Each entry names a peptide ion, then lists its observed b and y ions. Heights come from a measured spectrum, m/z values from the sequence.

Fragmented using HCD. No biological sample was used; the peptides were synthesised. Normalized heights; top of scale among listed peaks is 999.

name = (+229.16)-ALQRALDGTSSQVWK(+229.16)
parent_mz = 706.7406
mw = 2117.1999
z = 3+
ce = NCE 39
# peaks
• (301.207 310) [b1]
• (349.729 190) [b4++]
• (376.276 999) [y1]
• (385.248 80) [b5++]
• (414.291 430) [b2]
• (441.790 40) [b6++]
• (499.303 789) [b7++]
• (527.814 50) [b8++]
• (542.350 250) [b3]
• (562.355 899) [y2]
• (578.338 50) [b9++]
• (621.854 60) [b10++]
• (661.423 290) [y3]
• (665.370 130) [b11++]
• (698.451 70) [b4]
• (729.399 200) [b12++]
• (769.488 60) [b5]
• (778.933 40) [b13++]
• (789.482 60) [y4]
• (876.514 80) [y5]
• (882.572 30) [b6]
• (963.546 80) [y6]
• (997.599 470) [b7]
• (1121.615 160) [y8]
• (1236.642 30) [y9]
• (1329.732 70) [b11]
• (1457.791 60) [b12]
END

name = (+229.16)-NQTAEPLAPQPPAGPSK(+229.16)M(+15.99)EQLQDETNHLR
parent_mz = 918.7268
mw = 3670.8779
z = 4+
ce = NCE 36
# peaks
• (175.119 60) [y1]
• (288.203 20) [y2]
• (344.213 40) [b1]
• (425.262 30) [y3]
• (472.272 60) [b2]
• (539.305 30) [y4]
• (573.319 130) [b3]
• (640.353 40) [y5]
• (644.357 240) [b4]
• (766.057 30) [y18+++]
• (769.395 130) [y6]
• (773.399 999) [b5]
• (798.408 130) [y19+++]
• (841.094 20) [y20+++]
• (870.452 90) [b6]
• (884.422 50) [y7]
• (983.536 310) [b7]
• (1012.481 60) [y8]
• (1036.026 20) [y15++]
• (1054.573 410) [b8]
• (1064.536 30) [y16++]
• (1100.055 20) [y17++]
• (1125.565 30) [y9]
• (1148.581 70) [y18++]
• (1166.596 250) [b28+++]
• (1197.108 100) [y19++]
• (1253.623 40) [y10]
• (1261.137 30) [y20++]
• (1279.684 40) [b10]
• (1382.666 20) [y11]
END

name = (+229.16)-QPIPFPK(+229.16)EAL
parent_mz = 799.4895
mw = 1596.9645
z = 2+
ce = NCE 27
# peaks
• (358.229 999) [b1]
• (455.282 40) [b2]
• (515.810 70) [y7++]
• (568.366 370) [b3]
• (620.879 70) [y9++]
• (633.902 60) [b7++]
• (698.424 180) [b8++]
• (733.942 180) [b9++]
• (786.492 170) [y5]
• (812.487 80) [b5]
• (933.561 10) [y6]
• (1030.613 380) [y7]
• (1143.698 20) [y8]
• (1240.750 529) [y9]
END

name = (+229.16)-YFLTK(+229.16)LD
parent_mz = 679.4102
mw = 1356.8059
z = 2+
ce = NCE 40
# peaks
• (393.234 999) [b1]
• (540.302 809) [b2]
• (556.349 450) [b5++]
• (604.387 310) [y3]
• (612.891 160) [b6++]
• (653.386 569) [b3]
• (705.434 390) [y4]
• (754.434 360) [b4]
• (818.518 260) [y5]
• (965.587 300) [y6]
END

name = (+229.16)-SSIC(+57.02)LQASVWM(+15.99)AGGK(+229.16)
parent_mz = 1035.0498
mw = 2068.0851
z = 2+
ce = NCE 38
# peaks
• (317.202 460) [b1]
• (376.276 500) [y1]
• (404.234 879) [b2]
• (433.297 340) [y2]
• (490.319 759) [y3]
• (517.318 709) [b3]
• (561.356 729) [y4]
• (677.349 999) [b4]
• (708.391 90) [y5]
• (790.433 629) [b5]
• (894.471 150) [y6]
• (918.492 809) [b6]
• (989.529 480) [b7]
• (1076.561 519) [b8]
• (1080.571 40) [y8]
• (1151.608 60) [y9]
• (1175.629 190) [b9]
• (1361.708 130) [b10]
END

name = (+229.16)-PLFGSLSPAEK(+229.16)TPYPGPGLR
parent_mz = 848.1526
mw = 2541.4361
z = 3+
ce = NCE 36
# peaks
• (175.119 555) [y1]
• (440.307 555) [b2]
• (587.375 444) [b3]
• (596.352 666) [y6]
• (644.397 222) [b4]
• (657.890 333) [y10++]
• (722.411 111) [y11++]
• (731.429 333) [b5]
• (793.471 444) [b11++]
• (806.456 555) [y13++]
• (843.995 444) [b12++]
• (844.513 888) [b6]
• (849.972 222) [y14++]
• (856.468 999) [y8]
• (931.545 555) [b7]
• (950.031 222) [y16++]
• (957.515 333) [y9]
• (974.053 333) [b14++]
• (978.541 444) [y17++]
• (1052.075 444) [y18++]
• (1099.635 111) [b9]
• (1184.669 333) [b19++]
• (1228.677 222) [b10]
• (1314.773 111) [y10]
• (1611.906 222) [y13]
END

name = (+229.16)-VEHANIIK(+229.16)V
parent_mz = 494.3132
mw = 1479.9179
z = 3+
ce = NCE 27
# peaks
• (298.174 400) [b3++]
• (333.692 280) [b4++]
• (390.714 999) [b5++]
• (447.256 699) [b6++]
• (458.281 100) [b2]
• (475.344 689) [y2]
• (503.798 110) [b7++]
• (588.428 629) [y3]
• (595.340 160) [b3]
• (666.377 90) [b4]
• (701.512 170) [y4]
• (780.420 40) [b5]
• (815.555 160) [y5]
END

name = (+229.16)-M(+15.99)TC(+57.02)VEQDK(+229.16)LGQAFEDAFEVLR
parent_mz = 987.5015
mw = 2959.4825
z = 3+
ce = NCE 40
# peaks
• (175.119 480) [y1]
• (288.203 80) [y2]
• (377.206 50) [b1]
• (387.271 250) [y3]
• (478.253 20) [b2]
• (516.314 50) [y4]
• (638.284 30) [b3]
• (663.382 80) [y5]
• (733.873 40) [b8++]
• (734.420 999) [y6]
• (737.352 30) [b4]
• (790.415 20) [b9++]
• (818.926 20) [b10++]
• (849.446 210) [y7]
• (866.395 20) [b5]
• (882.955 30) [b11++]
• (918.473 40) [b12++]
• (926.512 420) [y14++]
• (978.489 110) [y8]
• (984.025 60) [y15++]
• (1048.055 60) [y16++]
• (1109.480 30) [b7]
• (1112.576 80) [y17++]
• (1114.042 20) [b15++]
• (1125.557 150) [y9]
• (1149.561 20) [b16++]
• (1162.110 40) [y18++]
• (1196.595 210) [y10]
• (1242.125 150) [y19++]
• (1287.616 20) [b18++]
• (1292.649 60) [y20++]
• (1324.653 60) [y11]
• (1381.675 330) [y12]
• (1494.759 140) [y13]
END

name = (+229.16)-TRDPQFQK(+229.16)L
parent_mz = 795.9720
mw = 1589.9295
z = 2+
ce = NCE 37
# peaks
• (331.218 60) [b1]
• (487.319 180) [b2]
• (489.360 210) [y2]
• (551.796 30) [b7++]
• (602.346 999) [b3]
• (617.418 120) [y3]
• (630.867 30) [y8++]
• (730.425 190) [b8++]
• (764.487 130) [y4]
• (827.457 60) [b5]
• (974.526 30) [b6]
• (989.598 899) [y6]
• (1102.584 90) [b7]
• (1104.625 90) [y7]
END

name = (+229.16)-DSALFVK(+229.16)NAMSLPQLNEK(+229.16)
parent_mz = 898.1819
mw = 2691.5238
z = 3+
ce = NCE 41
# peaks
• (345.197 500) [b1]
• (376.276 999) [y1]
• (432.229 400) [b2]
• (503.266 699) [b3]
• (505.318 340) [y2]
• (610.376 350) [b7++]
• (616.350 849) [b4]
• (619.361 579) [y3]
• (667.398 669) [b8++]
• (702.916 689) [b9++]
• (732.445 430) [y4]
• (763.419 879) [b5]
• (768.436 500) [b10++]
• (811.952 609) [b11++]
• (860.504 250) [y5]
• (862.487 390) [b6]
• (868.495 130) [b12++]
• (957.557 929) [y6]
• (1157.673 120) [y8]
• (1219.745 100) [b7]
END

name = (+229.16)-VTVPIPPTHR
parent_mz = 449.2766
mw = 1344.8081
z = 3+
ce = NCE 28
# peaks
• (175.119 90) [y1]
• (255.643 70) [y4++]
• (304.169 799) [y5++]
• (329.239 20) [b1]
• (413.226 30) [y3]
• (430.286 90) [b2]
• (510.278 310) [y4]
• (529.355 999) [b3]
• (607.331 729) [y5]
• (626.407 40) [b4]
• (720.415 10) [y6]
• (739.492 220) [b5]
END

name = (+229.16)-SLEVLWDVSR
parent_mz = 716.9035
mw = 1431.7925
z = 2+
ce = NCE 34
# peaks
• (175.119 420) [y1]
• (262.151 100) [y2]
• (317.202 210) [b1]
• (361.219 999) [y3]
• (430.286 110) [b2]
• (476.246 60) [y4]
• (559.329 400) [b3]
• (658.397 430) [b4]
• (662.326 110) [y5]
• (771.481 470) [b5]
• (775.410 160) [y6]
• (874.478 160) [y7]
• (957.561 90) [b6]
• (1003.521 170) [y8]
• (1072.588 649) [b7]
• (1116.605 90) [y9]
• (1171.656 140) [b8]
• (1258.688 110) [b9]
END

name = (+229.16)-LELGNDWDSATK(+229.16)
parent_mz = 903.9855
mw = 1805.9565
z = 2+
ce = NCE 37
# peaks
• (343.254 490) [b1]
• (376.276 460) [y1]
• (472.297 999) [b2]
• (477.323 350) [y2]
• (548.361 180) [y3]
• (585.381 290) [b3]
• (635.393 759) [y4]
• (642.402 160) [b4]
• (750.419 190) [y5]
• (756.445 130) [b5]
• (871.472 589) [b6]
• (936.499 310) [y6]
• (1051.526 70) [y7]
• (1057.552 60) [b7]
• (1165.569 40) [y8]
• (1172.578 270) [b8]
• (1222.590 130) [y9]
• (1259.611 70) [b9]
• (1330.648 40) [b10]
• (1335.674 80) [y10]
• (1431.695 30) [b11]
• (1464.717 50) [y11]
END